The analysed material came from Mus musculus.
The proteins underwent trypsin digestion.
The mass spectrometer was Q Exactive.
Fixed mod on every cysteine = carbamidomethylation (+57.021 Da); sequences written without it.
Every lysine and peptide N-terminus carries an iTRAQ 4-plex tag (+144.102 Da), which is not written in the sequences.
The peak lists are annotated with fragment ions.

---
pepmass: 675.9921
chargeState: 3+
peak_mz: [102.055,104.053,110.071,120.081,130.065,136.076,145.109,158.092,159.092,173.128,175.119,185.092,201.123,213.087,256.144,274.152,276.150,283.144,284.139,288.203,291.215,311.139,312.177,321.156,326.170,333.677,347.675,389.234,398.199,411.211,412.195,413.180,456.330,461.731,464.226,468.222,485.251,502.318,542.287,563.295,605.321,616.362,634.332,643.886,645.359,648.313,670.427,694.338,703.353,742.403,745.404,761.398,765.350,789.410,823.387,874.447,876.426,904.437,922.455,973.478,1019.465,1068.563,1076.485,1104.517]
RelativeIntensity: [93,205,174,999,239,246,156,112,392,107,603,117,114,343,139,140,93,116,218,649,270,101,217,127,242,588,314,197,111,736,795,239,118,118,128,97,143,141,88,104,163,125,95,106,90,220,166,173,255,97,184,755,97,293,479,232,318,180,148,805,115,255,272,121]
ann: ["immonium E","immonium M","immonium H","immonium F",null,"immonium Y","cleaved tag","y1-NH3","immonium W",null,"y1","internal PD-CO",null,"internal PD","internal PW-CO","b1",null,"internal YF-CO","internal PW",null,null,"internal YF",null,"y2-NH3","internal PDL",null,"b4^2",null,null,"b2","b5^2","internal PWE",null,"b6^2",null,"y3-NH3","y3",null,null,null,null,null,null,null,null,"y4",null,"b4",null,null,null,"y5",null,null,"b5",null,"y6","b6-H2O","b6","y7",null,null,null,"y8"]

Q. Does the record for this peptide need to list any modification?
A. No, nothing to report.

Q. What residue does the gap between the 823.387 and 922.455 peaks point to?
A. The spacing comes out at 99.068. That corresponds to valine (V), residue mass 99.068.

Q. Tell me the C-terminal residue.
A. That is arginine (R).

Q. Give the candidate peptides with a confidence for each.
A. EHPWEVMPDLYFYR
Conf.: 99%

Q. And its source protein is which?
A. Small ribosomal subunit protein uS2 (Rpsa, P14206), residues 192 to 205.

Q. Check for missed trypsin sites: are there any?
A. No, none.

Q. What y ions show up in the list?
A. y1, y3, y4, y5, y6, y7 and y8.